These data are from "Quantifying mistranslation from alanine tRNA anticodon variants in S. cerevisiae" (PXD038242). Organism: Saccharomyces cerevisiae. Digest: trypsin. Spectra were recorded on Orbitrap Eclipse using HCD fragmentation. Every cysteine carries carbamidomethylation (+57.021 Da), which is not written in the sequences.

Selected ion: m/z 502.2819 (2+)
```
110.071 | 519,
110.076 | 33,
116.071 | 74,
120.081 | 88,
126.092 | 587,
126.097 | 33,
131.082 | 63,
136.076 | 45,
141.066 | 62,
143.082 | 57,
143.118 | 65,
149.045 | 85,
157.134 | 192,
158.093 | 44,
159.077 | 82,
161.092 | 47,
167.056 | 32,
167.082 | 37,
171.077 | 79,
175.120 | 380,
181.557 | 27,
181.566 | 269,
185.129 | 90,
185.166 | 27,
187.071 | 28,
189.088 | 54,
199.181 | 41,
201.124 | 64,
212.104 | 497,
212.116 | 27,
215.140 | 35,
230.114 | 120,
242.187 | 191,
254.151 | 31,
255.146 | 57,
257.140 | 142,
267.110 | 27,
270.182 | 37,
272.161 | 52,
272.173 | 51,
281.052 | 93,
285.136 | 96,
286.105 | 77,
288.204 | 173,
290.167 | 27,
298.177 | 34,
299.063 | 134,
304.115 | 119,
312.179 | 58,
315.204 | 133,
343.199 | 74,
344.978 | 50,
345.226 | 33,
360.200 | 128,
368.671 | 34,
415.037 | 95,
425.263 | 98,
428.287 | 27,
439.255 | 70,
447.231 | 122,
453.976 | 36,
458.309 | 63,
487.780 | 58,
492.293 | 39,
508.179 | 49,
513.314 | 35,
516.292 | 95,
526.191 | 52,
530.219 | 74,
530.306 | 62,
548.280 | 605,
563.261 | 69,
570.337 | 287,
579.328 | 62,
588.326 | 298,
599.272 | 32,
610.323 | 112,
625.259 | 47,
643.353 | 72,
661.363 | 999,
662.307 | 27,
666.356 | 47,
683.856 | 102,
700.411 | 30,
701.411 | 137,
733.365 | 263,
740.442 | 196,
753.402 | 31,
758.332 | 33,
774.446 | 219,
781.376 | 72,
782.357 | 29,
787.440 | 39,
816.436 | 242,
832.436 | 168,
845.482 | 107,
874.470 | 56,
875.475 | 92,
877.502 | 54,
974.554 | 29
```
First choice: ASAILTSNAR (99%)
Precursor error: +3.4 ppm
Intensity explained: 34%
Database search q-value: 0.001
From protein: Magnesium transporter ALR1 (ALR1, Q08269)
Protein's organism: Saccharomyces cerevisiae
Precursor neutral mass: 1002.549 Da
Stretches of unproven order: A1-S2, N8-A9
Peak assignments: a2 (131.08), b2-H2O (141.07), y1-NH3 (158.09), b2 (159.08), y1 (175.12), b3-H2O (212.10), b3 (230.11), internal-SAI-H2O (254.15), internal-SAI (272.16), a4 (315.20), b4 (343.20), y3 (360.20), y4 (447.23), y5 (548.28), y6-H2O (643.35), y6 (661.36), y7 (774.45), y8 (845.48)